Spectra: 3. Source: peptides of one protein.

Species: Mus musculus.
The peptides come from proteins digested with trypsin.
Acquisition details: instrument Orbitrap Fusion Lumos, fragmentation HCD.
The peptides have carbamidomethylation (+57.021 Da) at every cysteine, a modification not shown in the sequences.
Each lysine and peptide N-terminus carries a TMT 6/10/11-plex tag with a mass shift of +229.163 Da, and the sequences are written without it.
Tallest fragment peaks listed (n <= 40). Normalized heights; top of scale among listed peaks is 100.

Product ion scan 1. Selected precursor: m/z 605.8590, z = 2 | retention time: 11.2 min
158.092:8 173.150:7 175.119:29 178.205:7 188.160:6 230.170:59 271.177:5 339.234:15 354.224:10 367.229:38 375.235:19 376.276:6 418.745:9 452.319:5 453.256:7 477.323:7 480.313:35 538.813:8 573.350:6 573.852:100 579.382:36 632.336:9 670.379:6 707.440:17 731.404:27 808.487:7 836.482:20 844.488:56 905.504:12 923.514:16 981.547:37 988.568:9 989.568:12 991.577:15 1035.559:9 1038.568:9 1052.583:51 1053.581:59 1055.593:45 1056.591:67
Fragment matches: y1 = 175.119, y3 = 375.235, y5 = 632.336, y6 = 731.404, y7 = 844.488, b1 = 367.229, b2 = 480.313, b3 = 579.382, b4 = 707.440, b4++ = 354.224, b5 = 836.482, b5++ = 418.745, b6 = 923.514, y1-NH3 = 158.092, y2-NH3 = 271.177, b6-H2O = 905.504, b6-H2O++ = 453.256, a1 = 339.234, a2 = 452.319, a5 = 808.487, whole tag = 230.170
Ranking: {"HLVQESLR": 0.99}

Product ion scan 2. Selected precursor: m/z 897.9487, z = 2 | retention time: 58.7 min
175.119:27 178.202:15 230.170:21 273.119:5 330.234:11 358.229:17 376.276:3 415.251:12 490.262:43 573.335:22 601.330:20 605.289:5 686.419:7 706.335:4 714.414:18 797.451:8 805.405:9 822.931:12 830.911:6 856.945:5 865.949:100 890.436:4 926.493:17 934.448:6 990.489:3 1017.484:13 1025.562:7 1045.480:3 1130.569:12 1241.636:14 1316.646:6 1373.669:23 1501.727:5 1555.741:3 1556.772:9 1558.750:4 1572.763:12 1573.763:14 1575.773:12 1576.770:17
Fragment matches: y1 = 175.119, y4 = 490.262, y5 = 605.289, y6 = 706.335, y7 = 805.405, y8 = 934.448, b1 = 358.229, b2 = 415.251, b3 = 601.330, b4 = 714.414, b6 = 990.489, y2-NH3 = 273.119, y9-CH4SO = 1017.484, y10-CH4SO = 1130.569, y11-CH4SO = 1316.646, y12-CH4SO = 1373.669, b5-CH4SO = 797.451, b6-CH4SO = 926.493, b7-CH4SO = 1025.562, b9-CH4SO = 1241.636, b12-CH4SO = 1556.772, a1 = 330.234, a3 = 573.335, a4 = 686.419, prec-CH4SO++ = 865.949, whole tag = 230.170
Ranking: {"QGWLM(ox)EVTDSLDR": 0.99}

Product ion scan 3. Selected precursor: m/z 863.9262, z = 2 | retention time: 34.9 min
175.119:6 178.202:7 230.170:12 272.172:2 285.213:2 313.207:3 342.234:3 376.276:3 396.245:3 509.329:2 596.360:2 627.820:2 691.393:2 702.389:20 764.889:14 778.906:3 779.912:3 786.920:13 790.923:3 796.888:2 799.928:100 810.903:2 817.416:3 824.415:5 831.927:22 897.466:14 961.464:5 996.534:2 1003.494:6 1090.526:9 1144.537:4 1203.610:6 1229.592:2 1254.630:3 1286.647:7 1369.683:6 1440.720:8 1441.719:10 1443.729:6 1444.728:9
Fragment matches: y1 = 175.119, y7 = 702.389, y8 = 817.416, y9 = 1003.494, y10 = 1090.526, y11 = 1203.610, y12-CH4SO = 1286.647, b6-CH4SO = 961.464, prec-CH4SO++ = 831.927, whole tag = 230.170
Ranking: {"M(ox)M(ox)LSWDVSNGVAR": 0.99}

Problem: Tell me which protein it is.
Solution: Urocanate hydratase (Uroc1, Q8VC12).

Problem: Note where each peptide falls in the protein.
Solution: QGWLMEVTDSLDR (283-295), HLVQESLR (377-384), MMLSWDVSNGVAR (621-633).

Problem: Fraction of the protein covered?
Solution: Out of 676 residues, 34; that is 5%.